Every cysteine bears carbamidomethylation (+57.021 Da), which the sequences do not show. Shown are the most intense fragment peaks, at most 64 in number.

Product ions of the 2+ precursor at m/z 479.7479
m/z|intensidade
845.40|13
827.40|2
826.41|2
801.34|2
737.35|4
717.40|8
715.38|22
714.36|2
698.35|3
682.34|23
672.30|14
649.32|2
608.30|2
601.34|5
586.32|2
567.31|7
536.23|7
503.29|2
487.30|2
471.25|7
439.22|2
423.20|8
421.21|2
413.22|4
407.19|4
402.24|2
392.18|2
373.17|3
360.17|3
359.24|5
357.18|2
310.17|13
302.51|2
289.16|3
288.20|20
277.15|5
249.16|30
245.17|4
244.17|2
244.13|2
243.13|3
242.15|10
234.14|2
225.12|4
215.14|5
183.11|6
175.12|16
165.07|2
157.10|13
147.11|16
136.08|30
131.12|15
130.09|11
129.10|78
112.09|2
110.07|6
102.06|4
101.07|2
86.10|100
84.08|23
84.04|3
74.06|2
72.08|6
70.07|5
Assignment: LYDKEYK
Match confidence: 99%
Calculated monoisotopic mass: 957.4807 Da
Intensity explained: 63%
Bonds covered: 6 of 6
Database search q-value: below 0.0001
Precursor neutral mass: 957.481 Da
Fragment matches: imm E-H2O (84.04), imm K-NH3 (84.08), imm L/I (86.10), imm E (102.06), y1-H2O (129.10), y1-NH3 (130.09), imm Y (136.08), y1 (147.11), int DK (244.13), a2 (249.16), b2 (277.15), y2 (310.17), int DKE (373.17), b3 (392.18), int YDK (407.19), y3-H2O (421.21), y6++ (423.20), y3 (439.22), int YDKE (536.23), y4 (567.31), b5 (649.32), y5 (682.34), y6 (845.40)

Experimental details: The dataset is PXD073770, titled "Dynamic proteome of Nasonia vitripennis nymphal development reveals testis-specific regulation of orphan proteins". Sample: Nasonia vitripennis. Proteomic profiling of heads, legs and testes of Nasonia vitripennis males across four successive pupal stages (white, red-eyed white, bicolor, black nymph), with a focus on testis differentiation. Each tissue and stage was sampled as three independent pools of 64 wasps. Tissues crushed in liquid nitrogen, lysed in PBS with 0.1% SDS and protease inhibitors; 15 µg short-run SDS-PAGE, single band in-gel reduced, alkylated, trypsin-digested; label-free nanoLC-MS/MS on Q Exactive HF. Digestion protease: trypsin. What were the spectra measured on? Q Exactive HF.